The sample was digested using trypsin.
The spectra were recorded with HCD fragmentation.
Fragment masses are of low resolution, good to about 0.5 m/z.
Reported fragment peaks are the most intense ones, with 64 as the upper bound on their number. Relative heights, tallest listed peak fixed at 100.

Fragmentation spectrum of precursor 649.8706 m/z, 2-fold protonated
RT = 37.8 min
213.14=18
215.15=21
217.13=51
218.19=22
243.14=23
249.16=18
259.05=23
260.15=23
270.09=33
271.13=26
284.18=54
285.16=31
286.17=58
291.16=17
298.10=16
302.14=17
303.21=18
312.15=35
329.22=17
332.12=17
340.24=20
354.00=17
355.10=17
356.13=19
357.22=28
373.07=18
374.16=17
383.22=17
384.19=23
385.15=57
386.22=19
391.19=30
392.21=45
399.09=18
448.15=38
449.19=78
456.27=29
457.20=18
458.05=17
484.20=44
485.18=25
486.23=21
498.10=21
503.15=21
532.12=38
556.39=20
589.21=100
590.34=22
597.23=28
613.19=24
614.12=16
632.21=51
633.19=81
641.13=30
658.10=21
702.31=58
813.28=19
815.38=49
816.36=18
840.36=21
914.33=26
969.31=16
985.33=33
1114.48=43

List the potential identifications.
GEVVVIIGPSGSGK
Reliability: high
Could also be: none found

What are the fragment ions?
286.17 is b3 | 291.16 is y3 | 357.22 is a4 | 385.15 is b4 | 386.22 is b4 13C | 456.27 is a5 | 484.20 is b5 | 532.12 is y6 | 589.21 is y7 | 590.34 is y7 13C | 597.23 is b6 | 702.31 is y8 | 815.38 is y9 | 816.36 is y9 13C | 914.33 is y10

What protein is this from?
Glutamine transport ATP-binding protein GlnQ (glnQ, O34677), residues 27 to 40.

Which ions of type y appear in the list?
y3, y6, y7, y8, y9 and y10.

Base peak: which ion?
The peak at m/z 589.21 belongs to y7, i.e. the last 7 residues (GPSGSGK), charge 1+.

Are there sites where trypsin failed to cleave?
None.